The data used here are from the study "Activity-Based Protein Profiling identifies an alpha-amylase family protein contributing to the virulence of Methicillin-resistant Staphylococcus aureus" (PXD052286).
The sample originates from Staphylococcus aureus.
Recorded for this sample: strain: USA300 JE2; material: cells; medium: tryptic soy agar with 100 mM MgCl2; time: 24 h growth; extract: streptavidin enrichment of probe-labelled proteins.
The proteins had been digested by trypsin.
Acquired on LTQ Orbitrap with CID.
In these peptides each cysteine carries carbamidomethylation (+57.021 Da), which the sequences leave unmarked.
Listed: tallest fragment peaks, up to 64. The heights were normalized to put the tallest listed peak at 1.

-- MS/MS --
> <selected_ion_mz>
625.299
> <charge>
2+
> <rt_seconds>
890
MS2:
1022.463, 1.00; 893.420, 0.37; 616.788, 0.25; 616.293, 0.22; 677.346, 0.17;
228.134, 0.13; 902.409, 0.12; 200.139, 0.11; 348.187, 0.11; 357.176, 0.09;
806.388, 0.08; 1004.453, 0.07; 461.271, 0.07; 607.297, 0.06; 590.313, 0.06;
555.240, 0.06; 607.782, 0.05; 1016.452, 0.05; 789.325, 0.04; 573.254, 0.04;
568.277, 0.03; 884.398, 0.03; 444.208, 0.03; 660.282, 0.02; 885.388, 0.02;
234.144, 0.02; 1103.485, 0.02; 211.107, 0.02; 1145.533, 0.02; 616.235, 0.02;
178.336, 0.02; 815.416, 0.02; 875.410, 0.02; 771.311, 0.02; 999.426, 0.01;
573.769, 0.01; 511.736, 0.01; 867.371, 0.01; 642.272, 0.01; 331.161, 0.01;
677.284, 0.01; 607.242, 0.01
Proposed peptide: NIESESEINSK 99%
Chemical formula: C50H84N14O23; Matched intensity: 93%; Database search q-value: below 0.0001; Protein match: Uncharacterized protein SAV1226 (SAV1226, Q99UP2); Location: 97-107
Peak assignments: {"a2": 200.139, "b2-NH3": 211.107, "b2": 228.134, "y2": 234.144, "y3-NH3": 331.161, "y3": 348.187, "b3": 357.176, "b4": 444.208, "y4": 461.271, "y9 2+": 511.736, "b5-H2O": 555.240, "y10 2+": 568.277, "b5": 573.254, "y5": 590.313, "precursor-H2O 2+": 616.293, "precursor-NH3 2+": 616.788, "b6-H2O": 642.272, "b6": 660.282, "y6": 677.346, "b7-H2O": 771.311, "b7": 789.325, "y7": 806.388, "y8-H2O": 875.410, "b8-H2O": 884.398, "b8-NH3": 885.388, "y8": 893.420, "b8": 902.409, "b9-NH3": 999.426, "y9-H2O": 1004.453, "b9": 1016.452, "y9": 1022.463, "b10": 1103.485}